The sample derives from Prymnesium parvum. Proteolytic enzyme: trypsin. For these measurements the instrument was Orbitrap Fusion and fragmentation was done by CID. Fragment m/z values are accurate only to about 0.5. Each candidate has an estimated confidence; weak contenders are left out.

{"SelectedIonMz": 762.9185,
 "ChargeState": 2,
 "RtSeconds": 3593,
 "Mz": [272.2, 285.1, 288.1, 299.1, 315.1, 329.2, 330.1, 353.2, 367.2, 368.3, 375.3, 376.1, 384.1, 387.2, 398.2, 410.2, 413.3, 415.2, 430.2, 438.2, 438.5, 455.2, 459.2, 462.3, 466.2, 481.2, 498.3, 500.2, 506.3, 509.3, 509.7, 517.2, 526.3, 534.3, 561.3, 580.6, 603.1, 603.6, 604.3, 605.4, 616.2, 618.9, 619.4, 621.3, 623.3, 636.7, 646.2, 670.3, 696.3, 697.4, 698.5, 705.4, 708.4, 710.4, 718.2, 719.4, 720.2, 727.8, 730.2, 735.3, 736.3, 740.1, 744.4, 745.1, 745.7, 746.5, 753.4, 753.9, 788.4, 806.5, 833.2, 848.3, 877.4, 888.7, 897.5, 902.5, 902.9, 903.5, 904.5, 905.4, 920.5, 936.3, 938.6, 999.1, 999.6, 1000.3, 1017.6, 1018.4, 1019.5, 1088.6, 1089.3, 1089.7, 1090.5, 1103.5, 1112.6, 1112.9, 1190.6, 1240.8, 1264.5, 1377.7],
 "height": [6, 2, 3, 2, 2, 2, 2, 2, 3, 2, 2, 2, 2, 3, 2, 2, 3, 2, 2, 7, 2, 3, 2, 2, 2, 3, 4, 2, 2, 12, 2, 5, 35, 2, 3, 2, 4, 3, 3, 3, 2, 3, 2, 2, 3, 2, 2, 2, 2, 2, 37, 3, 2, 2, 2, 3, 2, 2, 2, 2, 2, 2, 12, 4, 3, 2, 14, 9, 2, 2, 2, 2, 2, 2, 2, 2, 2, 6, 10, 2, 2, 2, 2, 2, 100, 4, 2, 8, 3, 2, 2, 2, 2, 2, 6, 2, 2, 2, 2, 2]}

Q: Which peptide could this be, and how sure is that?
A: AAAAQLPPLSAAQTSK
How sure: very strong, 99%

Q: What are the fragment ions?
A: {"413.3": "b5", "498.3": "a6", "509.3": "b6-NH3", "517.2": "y5-NH3", "526.3": "b6", "534.3": "y5", "623.3": "b7", "753.9": "precursor-H2O++", "788.4": "y8-NH3", "903.5": "b10-NH3", "999.6": "y10", "1112.6": "y11", "1240.8": "y12"}

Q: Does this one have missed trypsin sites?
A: No, none.

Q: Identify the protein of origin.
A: PCI domain-containing protein (AB1Y20_021103, A0AB34JLB8), residues 94 to 109.